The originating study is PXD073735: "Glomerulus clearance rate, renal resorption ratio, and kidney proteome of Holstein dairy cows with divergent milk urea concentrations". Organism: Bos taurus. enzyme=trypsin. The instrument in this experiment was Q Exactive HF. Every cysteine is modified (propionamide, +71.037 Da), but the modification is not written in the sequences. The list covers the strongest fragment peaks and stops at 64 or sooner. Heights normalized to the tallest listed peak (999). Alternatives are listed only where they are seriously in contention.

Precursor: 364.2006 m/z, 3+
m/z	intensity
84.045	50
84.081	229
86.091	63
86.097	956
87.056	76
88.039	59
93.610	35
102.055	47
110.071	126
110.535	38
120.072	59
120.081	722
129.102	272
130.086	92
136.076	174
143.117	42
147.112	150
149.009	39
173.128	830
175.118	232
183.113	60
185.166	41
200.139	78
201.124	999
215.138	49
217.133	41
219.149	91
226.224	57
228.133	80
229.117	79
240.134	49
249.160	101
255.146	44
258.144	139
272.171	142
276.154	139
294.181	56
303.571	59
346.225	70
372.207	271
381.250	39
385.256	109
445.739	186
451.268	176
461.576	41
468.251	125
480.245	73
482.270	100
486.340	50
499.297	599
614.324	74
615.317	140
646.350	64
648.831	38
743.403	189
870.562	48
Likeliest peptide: SLFPVRDEK
Assignment confidence: secure, 99%
Chemical formula: C49H79N13O15 | Theoretical neutral mass: 1089.5819 Da | Precursor mass error: -1.7 ppm | Intensity explained: 61% | Cleavages seen: 5 of 8 | Taxon: Bos taurus
Assignments:
y1 +K: 147.112
y2 +E: 276.154
y5 +VRD: 646.350
y6 +P: 743.403
y6^2+: 372.207
y7^2+ +F: 445.739
b2 +SL: 201.124
y1-H2O: 129.102
y1-NH3: 130.086
y2-H2O: 258.144
b2-H2O: 183.113
a2: 173.128
Imm-E-H2O: 84.045
Imm-K-NH3: 84.081
Imm-L/I: 86.097
Imm-D: 88.039
Imm-E: 102.055
Imm-F: 120.081